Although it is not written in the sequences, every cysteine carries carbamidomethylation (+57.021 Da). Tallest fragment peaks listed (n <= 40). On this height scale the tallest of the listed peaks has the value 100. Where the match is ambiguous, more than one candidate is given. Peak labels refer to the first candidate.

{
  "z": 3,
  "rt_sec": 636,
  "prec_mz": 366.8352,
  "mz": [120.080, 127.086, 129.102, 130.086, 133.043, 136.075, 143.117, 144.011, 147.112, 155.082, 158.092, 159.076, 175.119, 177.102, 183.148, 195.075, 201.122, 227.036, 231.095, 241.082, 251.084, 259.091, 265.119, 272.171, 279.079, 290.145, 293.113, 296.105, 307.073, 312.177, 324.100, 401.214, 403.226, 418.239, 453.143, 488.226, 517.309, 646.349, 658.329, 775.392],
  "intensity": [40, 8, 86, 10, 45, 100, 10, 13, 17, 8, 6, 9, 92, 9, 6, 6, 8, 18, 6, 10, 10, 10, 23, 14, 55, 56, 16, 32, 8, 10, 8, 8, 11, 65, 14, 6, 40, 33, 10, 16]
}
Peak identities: a1 at 133.043, imm Y at 136.075, y1-NH3 at 158.092, y1 at 175.119, int. EE-CO at 231.095, int. EE-H2O at 241.082, int. EE at 259.091, int. YE-CO at 265.119, y2 at 290.145, int. YE at 293.113, a2 at 296.105, b2 at 324.100, y3-NH3 at 401.214, y3 at 418.239, b3 at 453.143, y4 at 517.309, y5 at 646.349, y6 at 775.392
Candidates, best first:
1. CYEEVKDR (high, 99%)
Chemical formula: C45H71N13O17S
Calculated monoisotopic mass: 1097.4812 Da
Explained intensity: 61%
Backbone bonds with an ion: 6 of 7
Organism: Homo sapiens
Residues the ladder does not order: C1-Y2

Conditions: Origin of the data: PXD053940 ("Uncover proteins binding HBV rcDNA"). In terms of species, the sample is from Homo sapiens. Sample conditions: strain: HepG2-NTCP-K7; material: cell extract; time: 5 min; extract: streptavidin bead pull-down, urea elution. Cleavage enzyme: trypsin. Acquired on Orbitrap Exploris 480 with HCD.